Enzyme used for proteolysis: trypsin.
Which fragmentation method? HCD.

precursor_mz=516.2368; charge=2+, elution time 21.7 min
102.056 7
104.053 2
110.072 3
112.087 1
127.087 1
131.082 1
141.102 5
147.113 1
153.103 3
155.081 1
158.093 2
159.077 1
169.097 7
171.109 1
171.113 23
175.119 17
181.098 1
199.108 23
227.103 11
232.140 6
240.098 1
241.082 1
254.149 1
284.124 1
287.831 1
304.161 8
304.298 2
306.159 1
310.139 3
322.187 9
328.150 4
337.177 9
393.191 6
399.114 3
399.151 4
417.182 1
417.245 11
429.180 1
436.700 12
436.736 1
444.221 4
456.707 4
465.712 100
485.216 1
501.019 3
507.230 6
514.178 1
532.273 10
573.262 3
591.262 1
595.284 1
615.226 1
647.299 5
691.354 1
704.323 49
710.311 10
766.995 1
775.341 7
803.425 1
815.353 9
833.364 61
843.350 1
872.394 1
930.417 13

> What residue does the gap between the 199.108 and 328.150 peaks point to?
Spacing 129.042 -> glutamate (E), residue mass 129.043.

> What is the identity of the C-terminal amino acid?
R (arginine).

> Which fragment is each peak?
y(1)+ +R 175.119
y(2)+ +E 304.161
y(3)+ +L 417.245
y(4)+ +D 532.273
y(5)+ +D 647.299
y(6)+ +G 704.323
y(7)+ +E 833.364
y(7)++ 417.182
y(8)+ +P 930.417
y(8)++ 465.712
b(2)+ +TP 199.108
b(3)+ +E 328.150
b(6)+ +GDD 615.226
y(1)-NH3+ 158.093
y(7)-H2O+ 815.353
y(8)-H2O++ 456.707
b(2)-H2O+ 181.098
b(3)-H2O+ 310.139
a(2)+ 171.113
p-H2O++ 507.230
int PE 227.103
int PEG 284.124
int PEGD 399.151
int PEGDD 514.178
imm(E) 102.056
imm(R-NH3) 112.087

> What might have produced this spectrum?
1) TPEGDDLER, 0.99

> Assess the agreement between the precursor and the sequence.
Expected m/z 516.2356; deviation +2.3 ppm.